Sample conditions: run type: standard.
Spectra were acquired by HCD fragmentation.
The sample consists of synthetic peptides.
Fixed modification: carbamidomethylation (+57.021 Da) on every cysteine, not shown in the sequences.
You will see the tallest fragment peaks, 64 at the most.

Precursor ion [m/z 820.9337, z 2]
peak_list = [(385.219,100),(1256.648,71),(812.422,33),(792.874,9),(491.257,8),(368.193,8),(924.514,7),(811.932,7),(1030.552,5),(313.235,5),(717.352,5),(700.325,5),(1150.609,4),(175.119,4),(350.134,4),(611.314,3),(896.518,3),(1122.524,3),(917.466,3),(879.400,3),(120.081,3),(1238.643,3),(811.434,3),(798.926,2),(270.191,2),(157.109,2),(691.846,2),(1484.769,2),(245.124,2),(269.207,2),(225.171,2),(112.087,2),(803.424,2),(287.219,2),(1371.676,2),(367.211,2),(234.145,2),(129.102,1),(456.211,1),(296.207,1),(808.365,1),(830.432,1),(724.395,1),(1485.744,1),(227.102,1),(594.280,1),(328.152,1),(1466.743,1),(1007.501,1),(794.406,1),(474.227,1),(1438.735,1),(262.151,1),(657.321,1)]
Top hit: RLDPELSLPETQSR - high
Modified residues: none; Chemical formula: C69H117N21O25; Calculated mass: 1639.8529 Da; Error: -0.1 ppm; Share of listed intensity explained: 86%; Observed mass: 1639.853 Da
Ion assignments: 112.087 (R-NH3 immonium), 157.109 (y1-H2O), 175.119 (y1), 227.102 (PE internal), 245.124 (y2-NH3), 262.151 (y2), 270.191 (b2), 328.152 (PET internal), 367.211 (b3-H2O), 368.193 (b3-NH3), 385.219 (b3), 456.211 (PETQ internal), 474.227 (y4-NH3), 491.257 (y4), 611.314 (b5), 700.325 (y6-NH3), 717.352 (y6), 724.395 (b6), 794.406 (b7-NH3), 811.434 (b7), 811.932 (p-H2O++), 812.422 (p-NH3++), 830.432 (y7), 896.518 (a8), 917.466 (y8), 924.514 (b8), 1030.552 (y9), 1150.609 (b10), 1238.643 (y11-H2O), 1256.648 (y11), 1371.676 (y12), 1466.743 (b13), 1484.769 (y13)